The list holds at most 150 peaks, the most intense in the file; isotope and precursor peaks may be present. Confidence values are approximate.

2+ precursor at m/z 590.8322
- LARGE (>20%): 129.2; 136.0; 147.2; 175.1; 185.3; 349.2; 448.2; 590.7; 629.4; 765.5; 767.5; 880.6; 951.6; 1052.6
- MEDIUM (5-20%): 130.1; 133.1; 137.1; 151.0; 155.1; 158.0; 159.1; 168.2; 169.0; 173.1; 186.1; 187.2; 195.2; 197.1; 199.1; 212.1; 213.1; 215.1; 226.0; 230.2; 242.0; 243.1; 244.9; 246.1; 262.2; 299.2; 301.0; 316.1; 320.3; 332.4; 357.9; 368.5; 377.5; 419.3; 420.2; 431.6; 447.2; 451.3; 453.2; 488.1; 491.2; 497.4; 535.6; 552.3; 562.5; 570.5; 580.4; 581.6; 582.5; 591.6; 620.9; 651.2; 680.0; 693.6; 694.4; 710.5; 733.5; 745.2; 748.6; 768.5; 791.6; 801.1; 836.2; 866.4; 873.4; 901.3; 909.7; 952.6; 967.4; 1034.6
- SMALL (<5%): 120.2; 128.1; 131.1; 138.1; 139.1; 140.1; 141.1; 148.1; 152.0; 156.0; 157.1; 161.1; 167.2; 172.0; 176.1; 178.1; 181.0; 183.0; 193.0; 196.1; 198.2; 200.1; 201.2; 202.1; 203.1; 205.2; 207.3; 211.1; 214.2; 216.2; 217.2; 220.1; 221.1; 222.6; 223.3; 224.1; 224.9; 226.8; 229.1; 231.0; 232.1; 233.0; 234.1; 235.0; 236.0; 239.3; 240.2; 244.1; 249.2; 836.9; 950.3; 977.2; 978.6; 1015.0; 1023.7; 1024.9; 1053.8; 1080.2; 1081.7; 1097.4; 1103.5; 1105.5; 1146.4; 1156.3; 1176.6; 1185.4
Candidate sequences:
1. KTAIGYVVSDK, 0.99
Formula: C53H89N13O17; Monoisotopic mass: 1179.6499 Da; Error: -0.1 ppm; Backbone bonds with an ion: 9 of 10; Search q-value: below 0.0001; Organism: Mycolicibacterium smegmatis; Observed mass: 1179.650 Da; Order not shown by the fragments: Y6-V7
Interpreted peaks: 129.2 y1-H2O+, 136.0 Y immonium, 147.2 y1+, 212.1 b2-H2O+, 213.1 b2-NH3+, 230.2 b2+, 262.2 y2+, 349.2 y3+, 448.2 y4+, 710.5 y6+, 733.5 b7+, 767.5 y7+, 768.5 y7+ isotope, 880.6 y8+, 951.6 y9+, 952.6 y9+ isotope, 1052.6 y10+, 1053.8 y10+ isotope

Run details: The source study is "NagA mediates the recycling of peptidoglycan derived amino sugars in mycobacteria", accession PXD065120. Organism(s): Mycolicibacterium smegmatis. Sample details: material: whole cells; medium: Middlebrook 7H9; time: mid-exponential phase (OD600 0.8); genotype: wild type. Digestion: trypsin. The experiment used Orbitrap Fusion as its mass spectrometer. Fragment tolerance: 0.5 m/z.